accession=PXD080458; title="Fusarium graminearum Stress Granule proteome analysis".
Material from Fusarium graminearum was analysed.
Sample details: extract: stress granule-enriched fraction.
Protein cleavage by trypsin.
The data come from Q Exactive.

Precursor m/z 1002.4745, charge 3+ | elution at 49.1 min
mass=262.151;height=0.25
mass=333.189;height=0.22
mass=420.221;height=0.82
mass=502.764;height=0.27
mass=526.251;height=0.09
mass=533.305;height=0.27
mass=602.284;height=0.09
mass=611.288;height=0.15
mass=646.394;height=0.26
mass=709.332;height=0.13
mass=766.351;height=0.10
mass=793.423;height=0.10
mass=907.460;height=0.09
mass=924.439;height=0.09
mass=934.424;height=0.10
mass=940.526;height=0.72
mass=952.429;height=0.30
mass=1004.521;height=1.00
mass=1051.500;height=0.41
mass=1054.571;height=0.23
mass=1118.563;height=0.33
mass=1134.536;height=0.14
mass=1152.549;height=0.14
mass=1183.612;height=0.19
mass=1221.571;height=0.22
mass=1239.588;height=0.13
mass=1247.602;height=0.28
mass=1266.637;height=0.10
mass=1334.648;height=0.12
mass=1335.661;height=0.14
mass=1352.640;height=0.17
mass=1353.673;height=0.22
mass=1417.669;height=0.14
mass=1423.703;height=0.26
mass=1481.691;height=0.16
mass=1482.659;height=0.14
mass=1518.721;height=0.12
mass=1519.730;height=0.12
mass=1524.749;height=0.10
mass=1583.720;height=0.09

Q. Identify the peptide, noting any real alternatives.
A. GTLEGHNGWVTSLATSM[+15.9949]ENPNM[+15.9949]LLSASR
Probability correct: 0.99

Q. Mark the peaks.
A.
* 262.151 = y2
* 333.189 = y3
* 420.221 = y4
* 533.305 = y5
* 646.394 = y6
* 793.423 = y7
* 907.460 = y8
* 1004.521 = y9
* 502.764 = y9++
* 1118.563 = y10
* 1247.602 = y11
* 1481.691 = y13
* 709.332 = b7
* 766.351 = b8
* 952.429 = b9
* 1051.500 = b10
* 526.251 = b10++
* 1152.549 = b11
* 1239.588 = b12
* 1352.640 = b13
* 1423.703 = b14
* 1524.749 = b15
* 940.526 = y9-CH4SO
* 1054.571 = y10-CH4SO
* 1183.612 = y11-CH4SO
* 1417.669 = y13-CH4SO
* 1518.721 = y14-CH4SO
* 934.424 = b9-H2O
* 1134.536 = b11-H2O
* 1221.571 = b12-H2O
* 611.288 = b12-H2O++
* 1334.648 = b13-H2O
* 924.439 = a9
* 1335.661 = b13-H2O M+1
* 1519.730 = y14-CH4SO M+1

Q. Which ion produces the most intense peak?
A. m/z: 1004.521 | Ion: y9 | Description: the last 9 residues (PNMLLSASR), charge 1+

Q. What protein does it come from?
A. Uncharacterized protein (FUG_LOCUS179154, A0A2H3H159, Gibberella zeae), residues 9 to 36.